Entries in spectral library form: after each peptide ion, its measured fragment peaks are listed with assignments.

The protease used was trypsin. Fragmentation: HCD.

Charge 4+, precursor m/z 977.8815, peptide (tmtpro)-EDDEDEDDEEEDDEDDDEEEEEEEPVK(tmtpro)
```text
x=102.05 y=19 = E immonium
x=169.13 y=9
x=174.16 y=6
x=227.06 y=8 = internal DE-H2O
x=230.17 y=8
x=231.06 y=8 = internal DD
x=241.08 y=29 = internal EE-H2O
x=245.08 y=27 = internal DE
x=259.09 y=25 = internal EE
x=305.21 y=6 = cleaved tag
x=324.22 y=18 = y3++
x=342.09 y=12 = internal DDE-H2O
x=352.11 y=8
x=356.11 y=6 = internal EDE-H2O
x=360.10 y=16 = internal DDE
x=370.12 y=11 = internal EEE-H2O
x=374.12 y=7 = internal EDE
x=388.13 y=8 = internal EEE
x=434.25 y=10 = b1
x=451.32 y=63 = y1
x=457.12 y=8
x=471.13 y=8
x=475.13 y=7 = internal DDED
x=549.28 y=10 = b2
x=550.39 y=14 = y2
x=647.44 y=100 = y3
x=664.31 y=21 = b3
x=758.47 y=8 = y4-H2O
x=776.48 y=13 = y4
x=793.35 y=26 = b4
x=893.95 y=7
x=905.52 y=7 = y5
x=908.38 y=29 = b5
x=929.46 y=9
x=938.47 y=6
x=969.48 y=7
x=1037.42 y=17 = b6
x=1152.44 y=20 = b7
x=1267.47 y=18 = b8
x=1396.51 y=13 = b9
```
Conf.: confident, 99%

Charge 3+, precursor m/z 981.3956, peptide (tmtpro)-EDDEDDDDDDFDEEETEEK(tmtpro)
```text
x=102.05 y=10 = E immonium
x=120.08 y=45 = F immonium
x=213.09 y=13 = internal ET-H2O
x=217.08 y=9 = internal DE-CO
x=230.17 y=13
x=231.06 y=19 = internal DD
x=231.10 y=15 = internal ET
x=235.11 y=10 = internal DF-CO
x=241.08 y=24 = internal EE-H2O
x=245.08 y=28 = internal DE
x=259.09 y=24 = internal EE
x=263.10 y=17 = internal DF
x=305.21 y=13 = cleaved tag
x=324.12 y=8
x=342.13 y=10
x=346.09 y=22 = internal DDD
x=374.12 y=10 = internal DEE
x=434.25 y=26 = b1
x=451.32 y=100 = y1
x=461.11 y=13 = internal DDDD
x=549.28 y=26 = b2
x=562.35 y=14 = y2-H2O
x=580.36 y=99 = y2
x=664.31 y=46 = b3
x=691.39 y=11 = y3-H2O
x=709.40 y=48 = y3
x=793.35 y=45 = b4
x=810.45 y=64 = y4
x=908.38 y=42 = b5
x=921.48 y=11 = y5-H2O
x=939.49 y=26 = y5
x=1023.40 y=35 = b6
x=1068.53 y=14 = y6
x=1138.43 y=30 = b7
x=1253.45 y=21 = b8
x=1368.48 y=22 = b9
x=1465.49 y=8 = b10-H2O
x=1483.50 y=48 = b10
x=1630.57 y=10 = b11
x=1746.60 y=9
```
Conf.: confident, 99%